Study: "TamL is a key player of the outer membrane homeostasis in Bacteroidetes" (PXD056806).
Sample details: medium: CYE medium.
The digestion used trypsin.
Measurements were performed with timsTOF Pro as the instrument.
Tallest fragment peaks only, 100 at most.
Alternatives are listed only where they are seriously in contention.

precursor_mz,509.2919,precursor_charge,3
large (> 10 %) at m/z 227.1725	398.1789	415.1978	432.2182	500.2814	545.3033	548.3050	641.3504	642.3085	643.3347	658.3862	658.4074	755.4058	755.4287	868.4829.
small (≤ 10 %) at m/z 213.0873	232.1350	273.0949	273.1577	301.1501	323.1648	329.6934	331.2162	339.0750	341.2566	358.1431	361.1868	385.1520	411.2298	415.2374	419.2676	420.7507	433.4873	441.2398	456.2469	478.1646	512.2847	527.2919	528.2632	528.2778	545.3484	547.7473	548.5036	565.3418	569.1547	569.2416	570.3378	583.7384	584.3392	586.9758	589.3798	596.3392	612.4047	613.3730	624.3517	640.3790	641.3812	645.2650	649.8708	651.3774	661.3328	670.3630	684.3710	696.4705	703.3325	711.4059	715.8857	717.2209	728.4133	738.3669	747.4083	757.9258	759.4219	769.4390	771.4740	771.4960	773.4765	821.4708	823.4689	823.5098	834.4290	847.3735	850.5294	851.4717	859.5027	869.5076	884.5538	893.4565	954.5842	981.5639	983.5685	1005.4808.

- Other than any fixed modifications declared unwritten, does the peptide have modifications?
  No, none to report.

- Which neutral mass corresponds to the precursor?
  1524.854 Da [(m/z − 1.00728) × 3].

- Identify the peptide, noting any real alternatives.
  NINGKDIIILAEGR
Conf.: 99%
Alternatives: -

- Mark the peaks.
  internal II 227.17 | y5 2+ 273.16 | internal GKD 301.15 | y6 2+ 329.69 | y3 361.19 | y4-NH3 415.20 | y4 432.22 | b5 527.29 | y5-NH3 528.28 | y5 545.30 | y11-NH3 2+ 584.34 | y6-H2O 640.38 | y6-NH3 641.35 | b6 642.31 | y12 2+ 649.87 | y6 658.39 | b7-NH3 738.37 | b7 755.41 | y7 771.47 | b8-NH3 851.47 | b8 868.48 | y8 884.55 | b9 981.56

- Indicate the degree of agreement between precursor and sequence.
  Taking 509.2947 as the calculated m/z, the error equals -5.6 ppm.

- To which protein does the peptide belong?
  Adenosylhomocysteinase (ahcY, A5FJK3), residues 336 to 349.